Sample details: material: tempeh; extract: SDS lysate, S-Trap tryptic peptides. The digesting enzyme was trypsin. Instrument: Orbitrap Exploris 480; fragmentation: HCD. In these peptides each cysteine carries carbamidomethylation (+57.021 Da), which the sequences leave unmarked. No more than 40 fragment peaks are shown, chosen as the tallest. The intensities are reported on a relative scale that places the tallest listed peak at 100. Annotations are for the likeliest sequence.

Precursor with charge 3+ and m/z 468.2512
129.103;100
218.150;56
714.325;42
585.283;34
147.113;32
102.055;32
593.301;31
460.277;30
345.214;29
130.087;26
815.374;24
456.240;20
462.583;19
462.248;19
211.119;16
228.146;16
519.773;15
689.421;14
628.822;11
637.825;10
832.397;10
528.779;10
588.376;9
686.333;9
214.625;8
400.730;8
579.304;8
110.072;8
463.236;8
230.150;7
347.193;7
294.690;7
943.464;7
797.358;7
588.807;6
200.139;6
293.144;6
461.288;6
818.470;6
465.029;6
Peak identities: y1 +K 147.11 | y2 +A 218.15 | y3 +E 347.19 | y4 +L 460.28 | y5 +K 588.38 | y5^2 294.69 | y6 +T 689.42 | y6^2 345.21 | y7 +E 818.47 | b2 +AR 228.15 | b4 +PM 456.24 | b5 +E 585.28 | b5^2 293.14 | b6 +E 714.33 | b7 +T 815.37 | b8 +K 943.46 | b9^2 +L 528.78 | b10^2 +E 593.30 | b11^2 +A 628.82 | y1-H2O 129.10 | y1-NH3 130.09 | y2-H2O 200.14 | y7-H2O^2 400.73 | y10-H2O^2 579.30 | b2-NH3 211.12 | b7-H2O 797.36 | b8-H2O^2 463.24 | b9-H2O^2 519.77 | a6 686.33 | p-H2O^3 462.25 | internal TK 230.15 | immonium E 102.06 | p-H2O^3 isotope 462.58
Best candidate: ARPMEETKLEAK
How sure: 99%
Molecular formula: C59H103N17O20S
Calculated mass: 1401.7286 Da
Mass error: +2.3 ppm
Matched intensity: 92%
Residues whose order the peaks leave open: A1-R2, P3-M4